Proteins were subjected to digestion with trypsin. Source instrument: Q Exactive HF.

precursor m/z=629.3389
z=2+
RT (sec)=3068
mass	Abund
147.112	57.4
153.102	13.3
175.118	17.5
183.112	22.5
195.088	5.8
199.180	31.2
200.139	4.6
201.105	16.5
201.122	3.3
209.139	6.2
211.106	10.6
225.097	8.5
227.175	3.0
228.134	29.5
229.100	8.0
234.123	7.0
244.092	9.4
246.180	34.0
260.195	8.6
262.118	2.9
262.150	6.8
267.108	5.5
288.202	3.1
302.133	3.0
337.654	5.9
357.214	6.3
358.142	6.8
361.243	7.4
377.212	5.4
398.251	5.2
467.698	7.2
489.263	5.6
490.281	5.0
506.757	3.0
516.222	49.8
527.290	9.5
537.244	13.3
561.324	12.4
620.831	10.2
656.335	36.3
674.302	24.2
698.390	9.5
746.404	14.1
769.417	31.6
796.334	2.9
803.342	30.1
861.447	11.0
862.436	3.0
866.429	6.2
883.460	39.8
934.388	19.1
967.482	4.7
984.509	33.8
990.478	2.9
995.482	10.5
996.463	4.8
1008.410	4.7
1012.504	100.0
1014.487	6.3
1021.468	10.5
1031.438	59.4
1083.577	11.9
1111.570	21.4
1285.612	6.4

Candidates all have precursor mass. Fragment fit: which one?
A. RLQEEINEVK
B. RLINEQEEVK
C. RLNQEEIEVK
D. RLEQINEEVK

Answer: A (RLQEEINEVK). b and y ions with a match: 11 for A, 6 for B, 7 for C and 7 for D.

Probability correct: 0.90
Peak annotations: 1012.50 -> b8, 147.11 -> y1, 883.46 -> b7, 656.34 -> b5, 246.18 -> y2, 984.51 -> a8, 769.42 -> b6, 1111.57 -> b9, 1083.58 -> a9, 995.48 -> b8-NH3, 620.83 -> p-NH3++, 527.29 -> b4, 357.21 -> y3-H2O, 866.43 -> b7-NH3, 489.26 -> y4, 398.25 -> b3, 506.76 -> b8++